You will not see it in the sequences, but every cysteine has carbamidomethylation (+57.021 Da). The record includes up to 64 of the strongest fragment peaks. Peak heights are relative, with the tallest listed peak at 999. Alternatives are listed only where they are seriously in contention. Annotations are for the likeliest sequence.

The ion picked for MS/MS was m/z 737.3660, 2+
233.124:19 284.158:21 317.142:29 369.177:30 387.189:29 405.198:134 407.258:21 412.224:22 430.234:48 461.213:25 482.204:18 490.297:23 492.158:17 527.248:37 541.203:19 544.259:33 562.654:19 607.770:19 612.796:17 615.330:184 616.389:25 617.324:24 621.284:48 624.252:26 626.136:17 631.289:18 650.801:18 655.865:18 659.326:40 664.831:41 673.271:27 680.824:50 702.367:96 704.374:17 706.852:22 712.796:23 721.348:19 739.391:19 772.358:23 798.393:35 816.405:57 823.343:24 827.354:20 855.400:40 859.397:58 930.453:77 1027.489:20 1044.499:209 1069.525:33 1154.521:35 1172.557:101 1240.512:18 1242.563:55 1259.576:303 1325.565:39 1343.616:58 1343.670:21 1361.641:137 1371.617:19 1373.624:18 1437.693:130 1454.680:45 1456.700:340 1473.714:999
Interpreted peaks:
405.198,y3
615.330,y5
702.367,y6
816.405,y7
930.453,y8
1044.499,y9
1172.557,y10
1259.576,y11
680.824,y12^2
430.234,b4
772.358,b7
859.397,b8
1069.525,b10
387.189,y3-H2O
798.393,y7-H2O
1027.489,y9-NH3
1242.563,y11-NH3
621.284,y11-H2O^2
1343.616,y12-NH3
284.158,b3-H2O
412.224,b4-H2O
527.248,b5-NH3
1473.714,precursor
Best match: ITSQNNNSPIEEK
P(correct): 0.99
Mods: none; Chemical formula: C60H100N18O25; Monoisotopic mass: 1472.7107 Da; Intensity explained: 64%; Precursor neutral mass: 1472.717 Da

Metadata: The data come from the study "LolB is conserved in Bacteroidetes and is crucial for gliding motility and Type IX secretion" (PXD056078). Origin (species): Flavobacterium johnsoniae. Digestion protease: trypsin. MS instrument: timsTOF Pro.